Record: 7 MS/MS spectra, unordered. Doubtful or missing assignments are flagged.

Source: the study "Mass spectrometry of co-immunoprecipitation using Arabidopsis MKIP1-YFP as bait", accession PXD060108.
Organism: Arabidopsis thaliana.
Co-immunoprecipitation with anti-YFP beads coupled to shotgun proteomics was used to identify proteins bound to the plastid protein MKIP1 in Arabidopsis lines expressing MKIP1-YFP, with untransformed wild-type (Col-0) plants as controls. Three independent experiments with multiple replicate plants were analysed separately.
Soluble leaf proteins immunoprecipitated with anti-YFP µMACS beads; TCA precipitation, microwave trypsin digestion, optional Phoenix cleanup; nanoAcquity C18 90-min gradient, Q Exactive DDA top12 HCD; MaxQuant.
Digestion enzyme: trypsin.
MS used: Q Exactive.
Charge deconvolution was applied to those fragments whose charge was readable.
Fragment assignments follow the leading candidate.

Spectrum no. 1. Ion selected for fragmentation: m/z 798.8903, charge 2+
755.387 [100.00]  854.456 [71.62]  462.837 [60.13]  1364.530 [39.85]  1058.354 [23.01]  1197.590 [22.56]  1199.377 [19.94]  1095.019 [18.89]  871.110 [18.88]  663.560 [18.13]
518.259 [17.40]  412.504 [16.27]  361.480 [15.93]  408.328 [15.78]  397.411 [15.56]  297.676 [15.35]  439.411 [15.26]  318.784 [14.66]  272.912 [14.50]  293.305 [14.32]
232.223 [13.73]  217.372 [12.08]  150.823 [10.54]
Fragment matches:
y7	755.387
y8	854.456
y11	1197.590
Assignment: VANDDDIVPESTPPK
Estimated probability: 0.60

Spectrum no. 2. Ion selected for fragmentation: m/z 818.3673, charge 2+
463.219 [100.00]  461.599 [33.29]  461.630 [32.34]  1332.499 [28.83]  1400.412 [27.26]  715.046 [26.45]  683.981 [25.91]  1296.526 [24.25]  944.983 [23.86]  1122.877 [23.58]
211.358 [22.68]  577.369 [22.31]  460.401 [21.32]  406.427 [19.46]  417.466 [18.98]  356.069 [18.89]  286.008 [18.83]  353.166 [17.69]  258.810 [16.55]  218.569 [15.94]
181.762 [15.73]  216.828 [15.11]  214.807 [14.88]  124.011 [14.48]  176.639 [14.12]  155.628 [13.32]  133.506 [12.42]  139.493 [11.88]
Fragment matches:
b4	463.219
Assignment: FLDSYTSDPFSSGGR
Estimated probability: 0.60

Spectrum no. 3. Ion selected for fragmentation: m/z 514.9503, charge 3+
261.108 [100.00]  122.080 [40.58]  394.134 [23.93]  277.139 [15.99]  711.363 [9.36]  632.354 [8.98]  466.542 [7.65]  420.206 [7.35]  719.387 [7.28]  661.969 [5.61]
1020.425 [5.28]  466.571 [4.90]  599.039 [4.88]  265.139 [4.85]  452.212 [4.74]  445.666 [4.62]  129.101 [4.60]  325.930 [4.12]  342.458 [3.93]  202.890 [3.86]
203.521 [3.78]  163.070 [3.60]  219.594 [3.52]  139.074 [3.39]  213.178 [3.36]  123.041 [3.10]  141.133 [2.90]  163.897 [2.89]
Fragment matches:
b6	711.363
y6	632.354
y4	420.206
y7	719.387
b4-H2O	452.212
y1-H2O	129.101
Assignment: KPEDLQLSIVSGEK
Estimated probability: 0.90
Theoretical neutral mass: 1541.8301 Da | Precursor mass error: -0.7 ppm

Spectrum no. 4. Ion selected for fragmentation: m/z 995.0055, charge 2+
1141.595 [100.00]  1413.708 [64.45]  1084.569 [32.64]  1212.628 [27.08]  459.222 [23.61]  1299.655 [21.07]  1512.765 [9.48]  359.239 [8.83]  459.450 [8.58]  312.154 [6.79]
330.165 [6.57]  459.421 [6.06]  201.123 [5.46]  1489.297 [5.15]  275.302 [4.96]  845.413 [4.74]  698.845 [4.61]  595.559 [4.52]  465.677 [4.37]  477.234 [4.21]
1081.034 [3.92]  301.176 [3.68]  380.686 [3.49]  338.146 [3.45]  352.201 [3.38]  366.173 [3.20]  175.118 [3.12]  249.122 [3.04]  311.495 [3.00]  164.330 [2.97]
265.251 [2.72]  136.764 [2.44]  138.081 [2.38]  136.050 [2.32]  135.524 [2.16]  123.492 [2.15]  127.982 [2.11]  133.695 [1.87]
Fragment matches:
y11	1141.595
y14	1413.708
y10	1084.569
y12	1212.628
b4-H2O	459.222
y13	1299.655
y15	1512.765
y3	359.239
b3-H2O	312.154
b3	330.165
a2	201.123
y14-NH3^2	698.845
b4	477.234
y1	175.118
internal TF	249.122
Assignment: DITFVNSAGPNSEQAVALR
Estimated probability: 0.99
Theoretical neutral mass: 1987.9963 Da | Precursor mass error: +0.1 ppm

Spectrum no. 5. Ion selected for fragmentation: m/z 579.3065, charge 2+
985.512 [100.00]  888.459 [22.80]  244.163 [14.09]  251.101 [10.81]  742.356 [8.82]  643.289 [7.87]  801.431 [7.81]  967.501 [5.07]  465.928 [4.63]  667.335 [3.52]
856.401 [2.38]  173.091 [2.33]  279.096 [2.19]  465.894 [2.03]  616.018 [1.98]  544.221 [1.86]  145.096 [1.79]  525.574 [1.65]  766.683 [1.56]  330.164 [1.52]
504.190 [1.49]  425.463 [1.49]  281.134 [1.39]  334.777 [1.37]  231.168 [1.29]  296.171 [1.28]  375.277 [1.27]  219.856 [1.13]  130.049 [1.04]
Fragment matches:
y9	985.512
y8	888.459
y2	244.163
internal PSETEV	643.289
y7	801.431
y9-H2O	967.501
b2	173.091
internal PSETE	544.221
a2	145.096
internal TEV	330.164
Assignment: ATPSETEVVPK
Estimated probability: 0.90
Theoretical neutral mass: 1156.5976 Da | Precursor mass error: +0.8 ppm

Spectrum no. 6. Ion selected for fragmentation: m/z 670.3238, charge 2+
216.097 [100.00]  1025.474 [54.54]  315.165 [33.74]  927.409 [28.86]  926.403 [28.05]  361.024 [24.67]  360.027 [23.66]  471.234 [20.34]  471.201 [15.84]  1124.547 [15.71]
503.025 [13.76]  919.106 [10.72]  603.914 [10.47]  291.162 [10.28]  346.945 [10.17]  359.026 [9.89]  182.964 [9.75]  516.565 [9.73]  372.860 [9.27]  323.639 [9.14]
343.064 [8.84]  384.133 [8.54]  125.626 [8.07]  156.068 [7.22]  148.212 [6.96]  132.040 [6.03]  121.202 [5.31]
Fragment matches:
b2	216.097
y11	1025.474
b3	315.165
y10+i	927.409
y10	926.403
y12	1124.547
y3	291.162
Assignment: SQVVGTDSSSTGSK
Estimated probability: 0.90
Theoretical neutral mass: 1338.6263 Da | Precursor mass error: +5.0 ppm

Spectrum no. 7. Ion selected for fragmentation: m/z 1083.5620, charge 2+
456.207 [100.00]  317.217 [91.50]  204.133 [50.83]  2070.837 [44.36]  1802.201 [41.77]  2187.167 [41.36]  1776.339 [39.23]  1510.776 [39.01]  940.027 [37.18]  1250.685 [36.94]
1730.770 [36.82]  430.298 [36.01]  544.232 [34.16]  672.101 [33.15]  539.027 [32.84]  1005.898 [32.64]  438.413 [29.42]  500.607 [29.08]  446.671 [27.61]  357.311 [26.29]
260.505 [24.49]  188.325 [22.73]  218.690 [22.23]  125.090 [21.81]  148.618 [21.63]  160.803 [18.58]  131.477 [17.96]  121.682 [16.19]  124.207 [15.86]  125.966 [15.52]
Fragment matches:
y3	317.217
y2	204.133
y12	1250.685
y4	430.298
b5	544.232
Assignment: SVNNELMQGSSLESFLIIGK
Estimated probability: 0.90
Theoretical neutral mass: 2165.1038 Da | Precursor mass error: +2.6 ppm